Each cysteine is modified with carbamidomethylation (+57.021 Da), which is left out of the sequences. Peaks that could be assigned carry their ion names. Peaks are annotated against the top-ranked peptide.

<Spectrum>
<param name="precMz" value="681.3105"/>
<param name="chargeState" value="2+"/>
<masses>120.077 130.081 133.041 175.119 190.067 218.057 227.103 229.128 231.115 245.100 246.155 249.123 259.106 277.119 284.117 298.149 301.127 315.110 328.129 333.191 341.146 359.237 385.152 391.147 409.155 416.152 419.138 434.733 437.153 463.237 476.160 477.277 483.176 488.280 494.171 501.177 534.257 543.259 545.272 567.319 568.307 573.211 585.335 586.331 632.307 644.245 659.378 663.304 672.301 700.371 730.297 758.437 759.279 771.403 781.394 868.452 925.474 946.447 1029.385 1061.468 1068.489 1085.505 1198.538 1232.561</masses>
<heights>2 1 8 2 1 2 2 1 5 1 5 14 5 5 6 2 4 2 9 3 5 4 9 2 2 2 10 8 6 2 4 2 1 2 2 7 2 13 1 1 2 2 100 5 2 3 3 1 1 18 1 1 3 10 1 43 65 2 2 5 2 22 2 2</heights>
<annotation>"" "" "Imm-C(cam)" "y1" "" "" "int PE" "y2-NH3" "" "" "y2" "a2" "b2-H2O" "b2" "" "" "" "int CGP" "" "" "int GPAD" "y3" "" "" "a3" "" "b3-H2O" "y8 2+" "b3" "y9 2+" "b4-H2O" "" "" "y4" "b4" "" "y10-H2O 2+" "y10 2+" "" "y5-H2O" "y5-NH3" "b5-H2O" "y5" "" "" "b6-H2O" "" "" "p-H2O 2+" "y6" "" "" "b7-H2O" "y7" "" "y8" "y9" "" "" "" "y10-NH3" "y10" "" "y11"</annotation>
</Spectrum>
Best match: EFCGPADPEIAR
Confidence in the match: 99%
Mods: only the fixed ones; Elemental formula: C58H88N16O20S; Calculated mass: 1360.6082 Da; Bonds covered: 11 of 11; Source protein: Nucleoside diphosphate kinase homolog 7 (NME7, A0A4X1V0A0); Protein positions: 337-348

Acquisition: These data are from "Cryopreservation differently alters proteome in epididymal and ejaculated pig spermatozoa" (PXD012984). The biological source of the sample is Sus scrofa domesticus. Sample details: material: spermatozoa. The digest was prepared with trypsin. The experiment used TripleTOF 5600 as its mass spectrometer.